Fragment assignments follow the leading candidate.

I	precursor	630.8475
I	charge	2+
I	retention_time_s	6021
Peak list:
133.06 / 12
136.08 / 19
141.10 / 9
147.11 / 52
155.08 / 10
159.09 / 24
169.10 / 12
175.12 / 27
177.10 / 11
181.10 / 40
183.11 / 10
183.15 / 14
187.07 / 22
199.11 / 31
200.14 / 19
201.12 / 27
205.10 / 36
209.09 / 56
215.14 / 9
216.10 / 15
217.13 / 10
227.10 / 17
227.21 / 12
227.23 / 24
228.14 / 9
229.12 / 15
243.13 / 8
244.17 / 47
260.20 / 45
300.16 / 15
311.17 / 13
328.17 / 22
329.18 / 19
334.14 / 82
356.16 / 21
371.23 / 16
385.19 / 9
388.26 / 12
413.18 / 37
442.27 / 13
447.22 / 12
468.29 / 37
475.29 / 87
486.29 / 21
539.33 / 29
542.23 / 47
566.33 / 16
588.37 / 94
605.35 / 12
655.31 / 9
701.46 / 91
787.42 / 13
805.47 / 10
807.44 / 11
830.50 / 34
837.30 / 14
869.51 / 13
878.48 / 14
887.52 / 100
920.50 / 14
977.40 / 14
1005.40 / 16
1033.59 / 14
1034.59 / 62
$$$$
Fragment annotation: y1 at 147.11, y2 at 260.20, y3 at 388.26, y4 at 475.29, y5 at 588.37, y6 at 701.46, y7 at 830.50, y8 at 887.52, y9 at 1034.59, y10 2+ at 566.33, b2 at 227.10, y3-NH3 at 371.23, y8-H2O at 869.51, b2-H2O at 209.09, b3-H2O at 356.16, b4-H2O at 413.18, b5-H2O at 542.23, b6-H2O at 655.31, a2 at 199.11, internal-FG-CO at 177.10, internal-LS-H2O at 183.11, internal-GE at 187.07, internal-LS at 201.12, internal-FG at 205.10, internal-EI-CO at 215.14, internal-SQ at 216.10, internal-EI at 243.13, internal-GEI at 300.16, internal-LSQ-H2O at 311.17, internal-LSQ at 329.18, internal-FGE at 334.14, internal-ILSQ at 442.27, internal-FGEI at 447.22
Proposed sequence: EPFGEILSQLK (prob. 0.99)
Mods: none
Chemical formula: C58H93N13O18
Matched intensity: 67%
Source protein: NAD(P)H-hydrate epimerase (naxe, Q6DHK1)
Position in protein: 193-203
Species: Danio rerio
Precursor neutral mass: 1259.680 Da
Stretches of unproven order: none

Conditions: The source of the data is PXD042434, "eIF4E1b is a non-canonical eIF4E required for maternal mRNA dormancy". The sample is from Danio rerio. Digested with trypsin. Precursor fragmentation: HCD.